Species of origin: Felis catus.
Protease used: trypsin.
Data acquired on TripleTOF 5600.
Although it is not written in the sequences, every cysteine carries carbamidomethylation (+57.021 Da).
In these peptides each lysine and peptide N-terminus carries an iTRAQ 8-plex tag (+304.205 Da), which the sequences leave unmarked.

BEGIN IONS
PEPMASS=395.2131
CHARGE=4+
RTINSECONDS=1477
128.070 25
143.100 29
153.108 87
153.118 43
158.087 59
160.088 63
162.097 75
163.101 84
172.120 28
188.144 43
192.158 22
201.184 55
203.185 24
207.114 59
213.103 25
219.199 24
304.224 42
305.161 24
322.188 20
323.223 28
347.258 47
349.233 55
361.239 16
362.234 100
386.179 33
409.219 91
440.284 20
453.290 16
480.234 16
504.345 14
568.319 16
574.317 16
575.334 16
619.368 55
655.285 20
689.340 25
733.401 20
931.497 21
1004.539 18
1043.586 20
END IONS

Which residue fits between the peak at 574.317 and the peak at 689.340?
Measured gap 115.023 versus residue mass 115.027: a match to aspartate (D).

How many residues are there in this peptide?
The peptide is 11 residues long.

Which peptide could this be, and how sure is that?
GPDDRNPISFR
Reliability: confident, 99%

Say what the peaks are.
y2 (322.188), y3 (409.219), y5 (619.368), y6 (733.401), y8 (1004.539), b1 (362.234), b3 (574.317), b4 (689.340), y2-NH3 (305.161), DRN internal (386.179)

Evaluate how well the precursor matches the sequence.
The calculated m/z equals 395.2139; accordingly, the error equals -2.0 ppm.

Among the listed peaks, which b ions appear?
b1, b3 and b4.

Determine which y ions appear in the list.
y2, y3, y5, y6 and y8.